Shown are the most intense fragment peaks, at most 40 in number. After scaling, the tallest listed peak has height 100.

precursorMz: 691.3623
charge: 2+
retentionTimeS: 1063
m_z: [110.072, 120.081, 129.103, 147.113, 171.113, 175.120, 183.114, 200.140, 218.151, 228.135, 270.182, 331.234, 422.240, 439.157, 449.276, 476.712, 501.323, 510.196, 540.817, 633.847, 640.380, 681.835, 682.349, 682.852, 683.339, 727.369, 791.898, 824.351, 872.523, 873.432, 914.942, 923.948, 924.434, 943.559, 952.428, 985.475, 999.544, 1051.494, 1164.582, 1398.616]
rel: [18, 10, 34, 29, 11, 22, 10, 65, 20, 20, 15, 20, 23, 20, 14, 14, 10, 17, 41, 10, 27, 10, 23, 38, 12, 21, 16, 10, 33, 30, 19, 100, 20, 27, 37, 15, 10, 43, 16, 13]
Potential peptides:
* N(deam)GEHASNLGAVLAK (secure, 99%)
Mods: deamidation on N1
Chemical formula: C58H96N18O21
Explained intensity: 58%
Backbone bonds with an ion: 9 of 13
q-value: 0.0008
Source protein: Probable butyrate kinase (buk, A0A8S0VXN8)
Position in protein: 100-113
Species: Acididesulfobacillus acetoxydans
Observed mass: 1380.710 Da
Fragment ions: 147.113 y1, 218.151 y2, 331.234 y3, 872.523 y9, 943.559 y10, 540.817 y11²⁺, 633.847 y13²⁺, 439.157 b4, 510.196 b5, 824.351 b8, 952.428 b10, 476.712 b10²⁺, 1051.494 b11, 1164.582 b12, 129.103 y1-H2O, 200.140 y2-H2O, 682.349 parent-H2O²⁺, 682.852 parent-NH3²⁺, 171.113 internal LG, 228.135 internal NL, 110.072 H immonium

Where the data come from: The biological source of the sample is Acididesulfobacillus acetoxydans. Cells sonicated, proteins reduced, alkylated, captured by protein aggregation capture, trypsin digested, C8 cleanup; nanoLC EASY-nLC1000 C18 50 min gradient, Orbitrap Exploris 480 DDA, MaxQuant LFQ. Conditions of this sample: strain: DSM 29876; material: cells; medium: anoxic basal medium with glycerol and yeast extract; time: mid-exponential phase; treatment: nitrate as electron acceptor (20 mM nitrate). Proteolysis: trypsin. Instrument = Orbitrap Exploris 480; fragmentation = HCD.